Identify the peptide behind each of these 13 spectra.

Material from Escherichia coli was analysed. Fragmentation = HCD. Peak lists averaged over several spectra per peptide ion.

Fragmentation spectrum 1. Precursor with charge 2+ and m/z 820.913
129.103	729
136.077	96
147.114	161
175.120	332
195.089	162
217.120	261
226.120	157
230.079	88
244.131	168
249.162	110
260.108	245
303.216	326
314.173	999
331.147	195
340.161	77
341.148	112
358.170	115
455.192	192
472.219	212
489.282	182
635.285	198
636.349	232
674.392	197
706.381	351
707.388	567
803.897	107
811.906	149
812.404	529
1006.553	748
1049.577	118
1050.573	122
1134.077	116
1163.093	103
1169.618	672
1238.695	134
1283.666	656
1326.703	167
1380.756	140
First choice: NDKNYWLAFGEKR
Conf.: almost certain, 99%
PTMs: none
Chemical formula: C75H109N21O21
Matched intensity: 59%
Backbone bonds with an ion: 9 of 12
Identified fragments:
1006.553: y8
1169.618: y9
1283.666: y10
707.388: y6
812.404: p-NH3(2+)
706.381: y11(2+)
175.120: y1
303.216: y2
636.349: y5
472.219: b4
635.285: b5
455.192: b4-NH3
489.282: y4
244.131: internal DK
811.906: p-H2O(2+)
358.170: b3
341.148: b3-NH3
136.077: Imm-Y
230.079: b2
340.161: b3-H2O

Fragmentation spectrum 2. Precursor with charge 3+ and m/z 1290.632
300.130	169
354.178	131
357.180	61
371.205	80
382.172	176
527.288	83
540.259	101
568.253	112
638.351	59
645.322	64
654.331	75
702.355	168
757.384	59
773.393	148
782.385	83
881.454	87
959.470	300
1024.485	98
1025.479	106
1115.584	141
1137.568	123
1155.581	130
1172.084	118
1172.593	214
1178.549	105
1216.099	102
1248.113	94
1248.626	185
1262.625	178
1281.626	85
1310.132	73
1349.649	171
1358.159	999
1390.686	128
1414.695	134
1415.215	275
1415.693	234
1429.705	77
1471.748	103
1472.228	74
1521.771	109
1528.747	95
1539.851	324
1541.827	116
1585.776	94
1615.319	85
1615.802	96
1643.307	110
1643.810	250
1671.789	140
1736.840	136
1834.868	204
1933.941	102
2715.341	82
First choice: NGAGVWGGETLLPGMSPLAQVYSGHQFGVWAGQLGDGR
Conf.: highly likely, 90%
PTMs: none
Chemical formula: C173H257N49O51S
Matched intensity: 64%
Backbone bonds with an ion: 15 of 37
Identified fragments:
1358.159: y26(2+)
959.470: y9
1415.215: y27(2+) 13C
1643.810: y32(2+) 13C
1415.693: y27(2+) 13C2
1172.593: y22(2+) 13C
1834.868: y17
1262.625: y12
382.172: b5-NH3
1349.649: y26-NH3(2+)
300.130: b4
702.355: y7
773.393: y8
1671.789: y16
1414.695: y27(2+)
1155.581: b12
1390.686: y13
1137.568: b12-H2O
1172.084: y22(2+)
568.253: b6-NH3
1643.307: y32(2+)
1521.771: y29(2+)
1025.479: b11-NH3
1933.941: y18
1024.485: b11-H2O
2715.341: y26
645.322: y6

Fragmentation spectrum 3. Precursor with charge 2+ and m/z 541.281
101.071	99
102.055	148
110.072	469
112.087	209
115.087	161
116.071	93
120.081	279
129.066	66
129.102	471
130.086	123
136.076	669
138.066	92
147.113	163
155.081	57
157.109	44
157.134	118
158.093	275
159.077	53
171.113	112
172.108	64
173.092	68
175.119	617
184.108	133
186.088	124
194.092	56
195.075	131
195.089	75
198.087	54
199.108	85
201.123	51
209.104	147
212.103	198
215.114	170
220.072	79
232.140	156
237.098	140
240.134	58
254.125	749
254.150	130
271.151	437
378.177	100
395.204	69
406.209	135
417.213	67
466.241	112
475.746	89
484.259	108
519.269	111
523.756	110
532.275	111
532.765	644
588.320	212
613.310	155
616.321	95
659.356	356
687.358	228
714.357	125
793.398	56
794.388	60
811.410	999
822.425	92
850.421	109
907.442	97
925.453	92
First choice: NRPTFAYGR
Conf.: almost certain, 99%
PTMs: none
Chemical formula: C48H72N16O13
Matched intensity: 67%
Backbone bonds with an ion: 8 of 8
Identified fragments:
811.410: y7
254.125: b2-NH3
136.076: Imm-Y
532.765: p-NH3(2+)
175.119: y1
271.151: b2
659.356: a6
120.081: Imm-F
158.093: y1-NH3
687.358: b6
588.320: a5
112.087: Imm-R-NH3
215.114: y2-NH3
232.140: y2
613.310: y5
406.209: y7(2+)
714.357: y6
171.113: internal PT-CO
466.241: y4
532.275: p-H2O(2+)
850.421: b7
484.259: y8(2+)
378.177: y3-NH3
907.442: b8
616.321: b5
822.425: a7
475.746: y8-NH3(2+)
199.108: internal PT
395.204: y3
417.213: internal PTFA
794.388: y7-NH3
793.398: y7-H2O
157.109: y1-H2O

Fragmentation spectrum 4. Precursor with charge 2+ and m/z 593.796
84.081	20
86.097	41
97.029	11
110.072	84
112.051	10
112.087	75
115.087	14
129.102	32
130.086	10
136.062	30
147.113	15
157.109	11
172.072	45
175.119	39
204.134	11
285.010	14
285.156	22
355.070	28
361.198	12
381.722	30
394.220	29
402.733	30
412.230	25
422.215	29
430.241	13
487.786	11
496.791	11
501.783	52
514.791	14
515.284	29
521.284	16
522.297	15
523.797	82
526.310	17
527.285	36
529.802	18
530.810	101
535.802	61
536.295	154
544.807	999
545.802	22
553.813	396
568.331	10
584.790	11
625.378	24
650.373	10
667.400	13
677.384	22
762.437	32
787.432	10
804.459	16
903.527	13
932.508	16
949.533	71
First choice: NGLHVRPAS[Phospho]R
Conf.: almost certain, 99%
PTMs: phosphorylation on S9
Chemical formula: C46H80N19O16P
Matched intensity: 52%
Backbone bonds with an ion: 6 of 9
Identified fragments:
544.807: p-H3PO4(2+)
110.072: Imm-H
112.087: Imm-R-NH3
172.072: b2
86.097: Imm-L/I
175.119: y1
402.733: y7-H3PO4(2+)
422.215: b4
394.220: a4
412.230: y4-H3PO4
677.384: b6
285.156: b3
804.459: y7-H3PO4
521.284: b5
667.400: y6-H3PO4
157.109: y1-H2O
487.786: y9-H3PO4(2+)
584.790: p-H2O(2+)
568.331: y5-H3PO4

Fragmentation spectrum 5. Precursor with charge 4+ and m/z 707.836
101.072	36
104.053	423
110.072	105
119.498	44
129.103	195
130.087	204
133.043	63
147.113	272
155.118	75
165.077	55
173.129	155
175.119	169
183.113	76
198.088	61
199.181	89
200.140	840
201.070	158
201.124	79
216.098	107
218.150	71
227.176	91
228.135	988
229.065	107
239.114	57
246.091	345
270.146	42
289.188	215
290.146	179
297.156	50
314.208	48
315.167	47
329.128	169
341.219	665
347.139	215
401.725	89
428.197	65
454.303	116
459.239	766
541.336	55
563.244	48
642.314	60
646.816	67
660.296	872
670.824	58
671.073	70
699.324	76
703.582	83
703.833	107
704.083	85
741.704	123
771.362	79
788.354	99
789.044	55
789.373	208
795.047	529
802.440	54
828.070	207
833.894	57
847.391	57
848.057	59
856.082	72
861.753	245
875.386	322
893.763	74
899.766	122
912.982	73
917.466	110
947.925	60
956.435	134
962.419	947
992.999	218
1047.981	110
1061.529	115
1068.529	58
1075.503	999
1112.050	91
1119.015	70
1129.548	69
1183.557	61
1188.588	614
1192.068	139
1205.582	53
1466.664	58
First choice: MNTVC[Carbamidomethyl]THC[Carbamidomethyl]QAINRIPDDRIEDAAK
Conf.: almost certain, 99%
PTMs: carbamidomethylation on C5 and carbamidomethylation on C8
Chemical formula: C114H190N38O40S3
Matched intensity: 46%
Backbone bonds with an ion: 14 of 23
Identified fragments:
200.140: y2-H2O
459.239: y8(2+)
795.047: y20(3+)
104.053: Imm-M
246.091: b2
147.113: y1
861.753: y22(3+)
992.999: y17(2+)
289.188: y3
347.139: b3
828.070: y21(3+)
130.087: y1-NH3
129.103: y1-H2O
329.128: b3-H2O
1192.068: y20(2+)
956.435: b16(2+)
741.704: y19(3+)
899.766: y23(3+)
1061.529: y18(2+)
917.466: y8
229.065: b2-NH3
703.833: p-NH3(4+) 13C
110.072: Imm-H
1112.050: y19(2+)
401.725: y7(2+)
704.083: p-NH3(4+) 13C2
703.582: p-NH3(4+)
201.124: y2-NH3
912.982: y16(2+)
218.150: y2
1129.548: y10
428.197: b4-H2O
133.043: Imm-C(cam)
1183.557: y20-NH3(2+)
947.925: b16-NH3(2+)
847.391: b21(3+)
802.440: y7
297.156: internal NTV-H2O
315.167: internal NTV
101.072: Imm-Q

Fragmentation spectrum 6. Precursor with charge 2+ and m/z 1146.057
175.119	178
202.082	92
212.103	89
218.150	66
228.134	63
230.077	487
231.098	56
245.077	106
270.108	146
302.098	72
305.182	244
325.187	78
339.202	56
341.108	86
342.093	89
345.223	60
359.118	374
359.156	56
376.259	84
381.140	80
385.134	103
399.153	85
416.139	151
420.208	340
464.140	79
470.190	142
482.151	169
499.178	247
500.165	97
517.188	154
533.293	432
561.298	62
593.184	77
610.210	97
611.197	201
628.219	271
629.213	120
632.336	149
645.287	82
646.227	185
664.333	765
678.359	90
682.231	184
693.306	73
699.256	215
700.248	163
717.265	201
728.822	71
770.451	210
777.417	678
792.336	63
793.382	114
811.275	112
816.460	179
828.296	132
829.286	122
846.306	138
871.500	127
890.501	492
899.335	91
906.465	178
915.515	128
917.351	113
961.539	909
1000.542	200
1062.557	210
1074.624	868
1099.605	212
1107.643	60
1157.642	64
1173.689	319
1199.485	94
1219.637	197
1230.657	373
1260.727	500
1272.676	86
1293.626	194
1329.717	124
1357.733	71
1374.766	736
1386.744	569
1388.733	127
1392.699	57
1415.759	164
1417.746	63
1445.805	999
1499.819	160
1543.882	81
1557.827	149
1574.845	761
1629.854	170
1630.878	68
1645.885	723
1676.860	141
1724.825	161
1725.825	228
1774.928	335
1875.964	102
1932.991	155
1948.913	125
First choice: NDEGTEAEANSVIALLMLDSAK
Conf.: almost certain, 99%
PTMs: none
Chemical formula: C95H159N25O38S
Matched intensity: 65%
Backbone bonds with an ion: 19 of 21
Identified fragments:
1445.805: y14
961.539: y9
1074.624: y10
664.333: y6
1574.845: y15
1374.766: y13
1645.885: y16
777.417: y7
1260.727: y12
890.501: y8
230.077: b2
533.293: y5
359.118: b3
420.208: y4
1774.928: y17
1173.689: y11
628.219: b6-H2O
499.178: b5-H2O
305.182: y3
699.256: b7-H2O
717.265: b7
646.227: b6
700.248: b7-NH3
1932.991: y19
517.188: b5
416.139: b4
1557.827: y15-NH3
846.306: b8
828.296: b8-H2O
829.286: b8-NH3
629.213: b6-H2O 13C
917.351: b9
245.077: internal DE
1875.964: y18
500.165: b5-NH3
1199.485: b12-H2O
202.082: a2
899.335: b9-H2O
342.093: b3-NH3
341.108: b3-H2O
302.098: internal DEG
1357.733: y13-NH3
218.150: y2
231.098: internal TE
359.156: internal GTEA

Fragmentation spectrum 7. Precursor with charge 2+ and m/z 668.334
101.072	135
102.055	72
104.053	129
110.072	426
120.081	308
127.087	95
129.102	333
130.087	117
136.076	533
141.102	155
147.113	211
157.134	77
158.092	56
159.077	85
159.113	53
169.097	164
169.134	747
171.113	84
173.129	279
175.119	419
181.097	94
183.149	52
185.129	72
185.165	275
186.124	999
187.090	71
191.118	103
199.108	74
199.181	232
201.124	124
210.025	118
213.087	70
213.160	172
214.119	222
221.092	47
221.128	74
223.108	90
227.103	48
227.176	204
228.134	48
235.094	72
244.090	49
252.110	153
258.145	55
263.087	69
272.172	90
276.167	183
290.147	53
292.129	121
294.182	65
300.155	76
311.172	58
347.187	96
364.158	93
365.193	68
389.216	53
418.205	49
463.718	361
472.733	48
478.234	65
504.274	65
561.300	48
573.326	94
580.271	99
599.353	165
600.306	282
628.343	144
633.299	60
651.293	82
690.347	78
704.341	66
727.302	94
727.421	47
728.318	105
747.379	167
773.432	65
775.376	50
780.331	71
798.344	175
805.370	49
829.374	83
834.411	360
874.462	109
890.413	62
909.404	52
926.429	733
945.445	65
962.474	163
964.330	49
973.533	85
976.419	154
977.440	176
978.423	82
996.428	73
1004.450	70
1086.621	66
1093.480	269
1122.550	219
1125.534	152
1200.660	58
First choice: NVPVPTSYMAEK
Conf.: almost certain, 99%
PTMs: none
Chemical formula: C59H94N14O19S
Matched intensity: 29%
Backbone bonds with an ion: 6 of 11
Identified fragments:
186.124: a2
926.429: y8
136.076: Imm-Y
463.718: y8(2+)
129.102: y1-H2O
214.119: b2
1122.550: y10
147.113: y1
104.053: Imm-M
130.087: y1-NH3
829.374: y7
102.055: Imm-E
294.182: internal PVP
478.234: y4
311.172: b3
258.145: y2-H2O
909.404: y8-NH3

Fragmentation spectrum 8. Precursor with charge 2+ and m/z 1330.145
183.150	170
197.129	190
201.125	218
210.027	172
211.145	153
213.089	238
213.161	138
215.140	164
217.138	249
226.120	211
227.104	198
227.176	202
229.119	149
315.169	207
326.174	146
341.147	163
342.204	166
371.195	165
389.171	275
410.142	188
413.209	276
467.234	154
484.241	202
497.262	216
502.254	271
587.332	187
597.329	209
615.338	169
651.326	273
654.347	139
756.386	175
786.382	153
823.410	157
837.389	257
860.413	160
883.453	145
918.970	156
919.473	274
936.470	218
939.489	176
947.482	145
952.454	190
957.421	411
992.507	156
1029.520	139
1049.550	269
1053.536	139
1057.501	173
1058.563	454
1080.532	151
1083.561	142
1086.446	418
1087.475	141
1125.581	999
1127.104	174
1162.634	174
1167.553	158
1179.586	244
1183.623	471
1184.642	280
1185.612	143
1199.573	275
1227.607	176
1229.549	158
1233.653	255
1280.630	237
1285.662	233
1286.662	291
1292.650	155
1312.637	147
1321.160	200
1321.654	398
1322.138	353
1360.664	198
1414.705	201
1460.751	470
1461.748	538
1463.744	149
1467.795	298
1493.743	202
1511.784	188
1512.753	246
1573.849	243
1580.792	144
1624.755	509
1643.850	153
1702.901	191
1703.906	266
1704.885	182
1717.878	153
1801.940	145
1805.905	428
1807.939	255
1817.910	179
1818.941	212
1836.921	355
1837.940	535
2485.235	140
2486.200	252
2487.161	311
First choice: MYDYLRDELPALVQSQFNVSDR
Conf.: almost certain, 99%
PTMs: none
Chemical formula: C117H179N31O38S
Matched intensity: 31%
Backbone bonds with an ion: 11 of 21
Identified fragments:
1125.581: y19(2+)
1461.748: y13 13C
1460.751: y13
1086.446: b8
957.421: b7
1321.654: p-NH3(2+)
1322.138: p-NH3(2+) 13C
1199.573: b9
1703.906: y15 13C
2486.200: b21 13C
1179.586: y10
1573.849: y14
1818.941: y16 13C
315.169: internal VQS
1321.160: p-H2O(2+)
1702.901: y15
952.454: y8
410.142: b3
1704.885: y15 13C2
1817.910: y16
1292.650: y11
1080.532: y9
1463.744: b12-NH3
1185.612: b20(2+)
1083.561: b18-H2O(2+)
2485.235: b21

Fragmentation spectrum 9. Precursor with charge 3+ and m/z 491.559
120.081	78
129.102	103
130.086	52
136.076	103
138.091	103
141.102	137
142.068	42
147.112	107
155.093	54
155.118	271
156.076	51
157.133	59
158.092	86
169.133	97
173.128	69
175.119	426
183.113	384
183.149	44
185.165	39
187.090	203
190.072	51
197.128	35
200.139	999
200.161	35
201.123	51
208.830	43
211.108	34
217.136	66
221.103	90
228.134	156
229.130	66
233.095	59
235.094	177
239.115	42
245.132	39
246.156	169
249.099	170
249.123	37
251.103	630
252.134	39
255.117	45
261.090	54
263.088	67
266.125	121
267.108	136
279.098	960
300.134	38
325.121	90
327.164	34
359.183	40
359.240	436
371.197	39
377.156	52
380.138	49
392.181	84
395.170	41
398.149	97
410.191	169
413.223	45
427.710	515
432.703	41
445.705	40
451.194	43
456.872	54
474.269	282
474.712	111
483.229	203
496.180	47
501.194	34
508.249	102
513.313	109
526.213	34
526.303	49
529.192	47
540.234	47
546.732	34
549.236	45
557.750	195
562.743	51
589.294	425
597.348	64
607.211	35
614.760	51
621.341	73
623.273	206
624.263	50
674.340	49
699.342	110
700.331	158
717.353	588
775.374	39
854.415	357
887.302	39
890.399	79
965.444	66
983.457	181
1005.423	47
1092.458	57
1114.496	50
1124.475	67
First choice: NLMMEHQDDLAR
Conf.: almost certain, 99%
PTMs: none
Chemical formula: C59H97N19O21S2
Matched intensity: 55%
Backbone bonds with an ion: 10 of 11
Identified fragments:
200.139: a2
717.353: y6
427.710: y7(2+)
359.240: y3
175.119: y1
589.294: y5
854.415: y7
474.269: y4
623.273: y10(2+)
483.229: y8-H2O(2+)
557.750: y9(2+)
983.457: y8
235.094: internal MM-CO
249.099: internal EH-H2O
246.156: y2
700.331: y6-NH3
228.134: b2
267.108: internal EH
266.125: internal HQ
699.342: y6-H2O
398.149: internal MEH
158.092: y1-NH3
263.088: internal MM
217.136: internal LM-CO
229.130: y2-NH3
965.444: y8-H2O
233.095: internal ME-CO
261.090: internal ME
377.156: internal EHQ-H2O
614.760: y10-NH3(2+)
1114.496: y9
380.138: internal MEH-H2O
529.192: internal MMEH
496.180: internal HQDD
549.236: y9-NH3(2+)
239.115: internal EH-CO
395.170: internal EHQ
245.132: internal LM
526.213: internal MEHQ
211.108: b2-NH3

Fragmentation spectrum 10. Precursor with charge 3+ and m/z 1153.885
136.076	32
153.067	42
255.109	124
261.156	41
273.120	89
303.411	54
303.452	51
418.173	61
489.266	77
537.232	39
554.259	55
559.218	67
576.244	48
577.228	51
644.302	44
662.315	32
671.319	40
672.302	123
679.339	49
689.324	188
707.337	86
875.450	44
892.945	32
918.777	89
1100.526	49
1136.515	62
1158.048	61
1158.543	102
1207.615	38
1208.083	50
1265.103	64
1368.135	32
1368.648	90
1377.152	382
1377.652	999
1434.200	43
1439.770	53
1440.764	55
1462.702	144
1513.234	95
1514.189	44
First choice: NGTYTGLPQNVDTAEDSEQPEPIKVTADEVNK
Conf.: highly likely, 90%
PTMs: none
Chemical formula: C146H231N39O58
Matched intensity: 72%
Backbone bonds with an ion: 9 of 31
Identified fragments:
1377.652: y25(2+) 13C
1377.152: y25(2+)
689.324: b7-H2O
255.109: b3-H2O
1158.543: y21(2+) 13C
1368.648: y25-NH3(2+)
273.120: b3
707.337: b7
489.266: y4
1158.048: y21(2+)
418.173: b4-H2O
1440.764: y13 13C
554.259: internal PQNVD
1439.770: y13
577.228: b6-NH3
1100.526: y20(2+)
679.339: a7
576.244: b6-H2O
875.450: y8
261.156: y2
537.232: b5
136.076: Imm-Y
1368.135: y25-H2O(2+)

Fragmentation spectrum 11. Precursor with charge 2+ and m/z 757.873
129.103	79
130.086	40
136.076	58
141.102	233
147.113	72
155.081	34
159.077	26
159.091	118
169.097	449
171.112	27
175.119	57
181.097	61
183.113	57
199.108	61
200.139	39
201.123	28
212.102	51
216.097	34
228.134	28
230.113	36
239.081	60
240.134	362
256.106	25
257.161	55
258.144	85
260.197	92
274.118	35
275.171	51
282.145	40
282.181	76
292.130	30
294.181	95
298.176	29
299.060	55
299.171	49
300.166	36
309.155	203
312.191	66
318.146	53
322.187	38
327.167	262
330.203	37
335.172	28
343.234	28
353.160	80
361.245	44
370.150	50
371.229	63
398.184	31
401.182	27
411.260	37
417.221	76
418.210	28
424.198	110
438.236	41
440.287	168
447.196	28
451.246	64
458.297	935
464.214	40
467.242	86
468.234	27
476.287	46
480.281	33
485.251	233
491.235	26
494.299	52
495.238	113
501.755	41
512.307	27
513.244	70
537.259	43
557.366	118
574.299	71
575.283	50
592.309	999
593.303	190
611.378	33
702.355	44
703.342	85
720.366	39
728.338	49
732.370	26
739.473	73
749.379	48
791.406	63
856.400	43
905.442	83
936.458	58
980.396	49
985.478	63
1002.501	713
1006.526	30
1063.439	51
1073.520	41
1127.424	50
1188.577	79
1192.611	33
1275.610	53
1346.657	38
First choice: PAASWPNAQPGYQK
Conf.: almost certain, 99%
PTMs: none
Chemical formula: C69H99N19O20
Matched intensity: 56%
Backbone bonds with an ion: 11 of 13
Identified fragments:
592.309: y5
1002.501: y9
169.097: b2
240.134: b3
327.167: b4
141.102: a2
485.251: a5
309.155: b4-H2O
593.303: y5 13C
159.091: Imm-W
258.144: y2-NH3
703.342: y6-NH3
905.442: y8
129.103: y1-H2O
1188.577: y10
147.113: y1
513.244: b5
791.406: y7
985.478: y9-NH3
136.076: Imm-Y
257.161: y2-H2O
1275.610: y11
318.146: internal PGY
275.171: y2
212.102: internal PN
575.283: y5-NH3
299.171: a4
501.755: y9(2+)
438.236: y3
130.086: y1-NH3
720.366: y6
1346.657: y12
230.113: internal AAS
274.118: internal SW
155.081: internal PG
398.184: internal WPN
292.130: internal YQ
159.077: internal AS
256.106: internal SW-H2O

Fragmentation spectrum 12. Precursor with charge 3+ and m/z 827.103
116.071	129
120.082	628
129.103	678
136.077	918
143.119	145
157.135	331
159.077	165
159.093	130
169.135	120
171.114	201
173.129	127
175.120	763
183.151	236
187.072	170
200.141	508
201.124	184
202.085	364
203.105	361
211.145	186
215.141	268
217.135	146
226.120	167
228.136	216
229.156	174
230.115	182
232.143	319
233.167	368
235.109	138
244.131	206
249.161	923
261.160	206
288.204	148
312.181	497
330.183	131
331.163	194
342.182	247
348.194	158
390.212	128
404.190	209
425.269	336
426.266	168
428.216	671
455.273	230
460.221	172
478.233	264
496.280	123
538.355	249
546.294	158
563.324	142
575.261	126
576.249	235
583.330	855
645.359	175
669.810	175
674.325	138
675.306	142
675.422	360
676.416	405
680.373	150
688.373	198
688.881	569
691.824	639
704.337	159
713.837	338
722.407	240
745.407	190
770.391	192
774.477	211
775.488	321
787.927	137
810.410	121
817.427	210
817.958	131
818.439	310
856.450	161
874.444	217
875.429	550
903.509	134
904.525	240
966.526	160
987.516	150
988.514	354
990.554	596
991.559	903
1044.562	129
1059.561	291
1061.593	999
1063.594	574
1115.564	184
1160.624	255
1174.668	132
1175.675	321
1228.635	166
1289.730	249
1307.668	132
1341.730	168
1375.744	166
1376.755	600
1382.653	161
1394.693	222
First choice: NTAVEEALYLSNIASEVHLIHR
Conf.: almost certain, 99%
PTMs: none
Chemical formula: C109H175N31O35
Matched intensity: 24%
Backbone bonds with an ion: 11 of 21
Identified fragments:
1061.593: y9
136.077: Imm-Y
175.120: y1
990.554: y8
312.181: y2
675.422: y5
425.269: y3
478.233: internal YLSN
538.355: y4
774.477: y6
817.427: y14-H2O(2+)
261.160: y4-NH3(2+)
688.373: y12(2+)
426.266: y3 13C
1375.744: y12
348.194: internal ALY
903.509: y7
1174.668: y10
817.958: y14-NH3(2+)
1044.562: y9-NH3
810.410: b8-H2O

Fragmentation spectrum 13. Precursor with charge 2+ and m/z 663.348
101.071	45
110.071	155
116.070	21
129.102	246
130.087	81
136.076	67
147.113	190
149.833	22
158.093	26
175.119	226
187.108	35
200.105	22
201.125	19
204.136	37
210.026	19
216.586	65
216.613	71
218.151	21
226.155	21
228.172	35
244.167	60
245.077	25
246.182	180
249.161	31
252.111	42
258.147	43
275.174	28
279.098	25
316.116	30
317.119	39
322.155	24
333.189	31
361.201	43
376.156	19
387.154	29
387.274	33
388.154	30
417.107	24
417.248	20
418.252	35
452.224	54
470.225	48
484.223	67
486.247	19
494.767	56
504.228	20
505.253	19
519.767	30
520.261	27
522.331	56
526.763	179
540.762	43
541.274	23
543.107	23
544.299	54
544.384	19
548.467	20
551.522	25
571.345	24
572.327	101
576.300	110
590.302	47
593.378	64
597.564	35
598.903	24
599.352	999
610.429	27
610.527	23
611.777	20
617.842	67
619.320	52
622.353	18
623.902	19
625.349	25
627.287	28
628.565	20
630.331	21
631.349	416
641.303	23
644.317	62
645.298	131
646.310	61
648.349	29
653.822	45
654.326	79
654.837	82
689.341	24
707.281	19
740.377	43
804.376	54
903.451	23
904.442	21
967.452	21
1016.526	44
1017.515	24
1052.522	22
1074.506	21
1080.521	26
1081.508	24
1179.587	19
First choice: M[Oxidation]RAEGKDYIVK
Conf.: almost certain, 99%
PTMs: oxidation on M1
Chemical formula: C57H96N16O18S
Matched intensity: 31%
Backbone bonds with an ion: 6 of 10
Identified fragments:
631.349: p-CH4SO(2+)
129.102: y1-H2O
147.113: y1
246.182: y2
654.837: p-NH3(2+)
130.087: y1-NH3
136.076: Imm-Y
484.223: b8(2+)
522.331: y4
804.376: b7
590.302: b10(2+)
1016.526: b9-CH4SO
540.762: b9(2+)
740.377: b7-CH4SO
228.172: y2-H2O
1080.521: b9
625.349: b6-CH4SO
689.341: b6
1081.508: b9 13C
1017.515: b9-CH4SO 13C
1052.522: a9
967.452: b8
504.228: b4
1179.587: b10